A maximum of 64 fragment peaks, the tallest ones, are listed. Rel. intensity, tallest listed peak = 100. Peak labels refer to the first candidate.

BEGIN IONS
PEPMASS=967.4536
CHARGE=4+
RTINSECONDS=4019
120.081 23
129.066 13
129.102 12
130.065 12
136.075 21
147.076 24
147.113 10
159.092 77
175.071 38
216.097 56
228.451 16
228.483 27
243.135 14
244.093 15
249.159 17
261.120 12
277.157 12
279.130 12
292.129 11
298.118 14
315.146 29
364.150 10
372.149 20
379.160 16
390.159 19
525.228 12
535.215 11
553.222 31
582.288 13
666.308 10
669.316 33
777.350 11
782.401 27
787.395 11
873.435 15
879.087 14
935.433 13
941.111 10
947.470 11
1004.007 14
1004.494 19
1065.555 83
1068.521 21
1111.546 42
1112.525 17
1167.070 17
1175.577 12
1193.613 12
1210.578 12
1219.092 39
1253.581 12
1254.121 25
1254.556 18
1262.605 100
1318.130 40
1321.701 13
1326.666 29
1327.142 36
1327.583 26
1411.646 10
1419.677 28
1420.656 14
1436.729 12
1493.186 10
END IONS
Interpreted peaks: 147.113: y1 | 582.288: y5 | 669.316: y6 | 782.401: y7 | 1065.555: y10 | 1193.613: y11 | 1321.701: y12 | 1436.729: y13 | 787.395: y14++ | 873.435: y16++ | 1004.007: y18++ | 1111.546: y20++ | 1175.577: y21++ | 1219.092: y22++ | 1262.605: y23++ | 1419.677: y25++ | 1493.186: y26++ | 175.071: b2 | 390.159: b4 | 553.222: b5 | 666.308: b6 | 129.102: y1-H2O | 1167.070: y21-NH3++ | 1210.578: y22-NH3++ | 1253.581: y23-H2O++ | 1318.130: y24-NH3++ | 244.093: b3-H2O | 372.149: b4-H2O | 535.215: b5-H2O | 777.350: b7-H2O | 147.076: a2 | 525.228: a5 | 216.097: SQ internal | 243.135: IE internal | 249.159: YI-CO internal | 277.157: YI internal | 292.129: QY internal | 315.146: WQ internal | 364.150: ESF internal | 379.160: SQY internal | 120.081: immonium F | 136.075: immonium Y | 159.092: immonium W
Sequences that fit:
1) SSSQYIESFWQSSQSQNFTAHDKQPSVLSSGYQK (very strong)
Mods: none
Theoretical neutral mass: 3865.7820 Da
Mass error: +0.9 ppm
Intensity explained: 74%
Bond coverage: 21 of 33
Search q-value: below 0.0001
Measured neutral mass: 3865.785 Da

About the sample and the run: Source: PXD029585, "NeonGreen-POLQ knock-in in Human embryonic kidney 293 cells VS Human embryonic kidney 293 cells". Organism: Homo sapiens. Conditions of this sample: strain: HEK-293T; material: nuclear extract; extract: mNeonGreen-Trap immunoprecipitation. The protease used was trypsin. For these measurements the instrument was Orbitrap Exploris 480 and fragmentation was done by HCD.